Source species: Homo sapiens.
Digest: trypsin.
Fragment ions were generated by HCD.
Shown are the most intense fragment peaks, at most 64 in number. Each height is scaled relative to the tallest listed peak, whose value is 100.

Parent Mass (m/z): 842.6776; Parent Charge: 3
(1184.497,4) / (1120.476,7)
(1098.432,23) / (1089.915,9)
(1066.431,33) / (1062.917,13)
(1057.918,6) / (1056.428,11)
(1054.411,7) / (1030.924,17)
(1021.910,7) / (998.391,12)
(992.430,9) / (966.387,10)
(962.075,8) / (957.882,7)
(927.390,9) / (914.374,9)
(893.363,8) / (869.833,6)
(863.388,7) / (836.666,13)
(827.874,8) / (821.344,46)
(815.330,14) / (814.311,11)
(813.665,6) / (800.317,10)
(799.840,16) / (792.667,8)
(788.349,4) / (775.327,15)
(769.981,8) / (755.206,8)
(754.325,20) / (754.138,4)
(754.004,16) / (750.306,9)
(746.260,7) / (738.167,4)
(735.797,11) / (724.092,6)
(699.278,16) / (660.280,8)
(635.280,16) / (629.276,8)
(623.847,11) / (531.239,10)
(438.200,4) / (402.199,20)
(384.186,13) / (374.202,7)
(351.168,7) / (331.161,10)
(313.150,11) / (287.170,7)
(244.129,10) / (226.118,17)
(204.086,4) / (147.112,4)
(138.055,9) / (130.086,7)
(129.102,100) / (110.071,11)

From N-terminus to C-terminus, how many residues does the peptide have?
Residue count: 21.

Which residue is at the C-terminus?
It is lysine (K).

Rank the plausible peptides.
SDKAEEQC[Carbamidomethyl]QEHQELDC[Carbamidomethyl]TSGM[Oxidation]K (0.99)

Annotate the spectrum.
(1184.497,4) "y10" / (1120.476,7) "n/a"
(1098.432,23) "y18++" / (1089.915,9) "y18-NH3++"
(1066.431,33) "y18-CH4SO++" / (1062.917,13) "y17++"
(1057.918,6) "n/a" / (1056.428,11) "y9"
(1054.411,7) "y17-NH3++" / (1030.924,17) "n/a"
(1021.910,7) "n/a" / (998.391,12) "y16++"
(992.430,9) "y9-CH4SO" / (966.387,10) "n/a"
(962.075,8) "n/a" / (957.882,7) "n/a"
(927.390,9) "y8" / (914.374,9) "b15++"
(893.363,8) "n/a" / (869.833,6) "y14++"
(863.388,7) "y8-CH4SO" / (836.666,13) "precursor-H2O+++"
(827.874,8) "n/a" / (821.344,46) "precursor-CH4SO+++"
(815.330,14) "n/a" / (814.311,11) "y7"
(813.665,6) "y20+++" / (800.317,10) "b13++"
(799.840,16) "n/a" / (792.667,8) "n/a"
(788.349,4) "b7" / (775.327,15) "y19+++"
(769.981,8) "n/a" / (755.206,8) "n/a"
(754.325,20) "n/a" / (754.138,4) "n/a"
(754.004,16) "n/a" / (750.306,9) "y7-CH4SO"
(746.260,7) "n/a" / (738.167,4) "n/a"
(735.797,11) "b12++" / (724.092,6) "n/a"
(699.278,16) "y6" / (660.280,8) "b6"
(635.280,16) "y6-CH4SO" / (629.276,8) "n/a"
(623.847,11) "n/a" / (531.239,10) "b5"
(438.200,4) "y4" / (402.199,20) "b4"
(384.186,13) "b4-H2O" / (374.202,7) "a4"
(351.168,7) "y3" / (331.161,10) "b3"
(313.150,11) "b3-H2O" / (287.170,7) "y3-CH4SO"
(244.129,10) "n/a" / (226.118,17) "n/a"
(204.086,4) "n/a" / (147.112,4) "y1"
(138.055,9) "n/a" / (130.086,7) "y1-NH3"
(129.102,100) "y1-H2O" / (110.071,11) "imm(H)"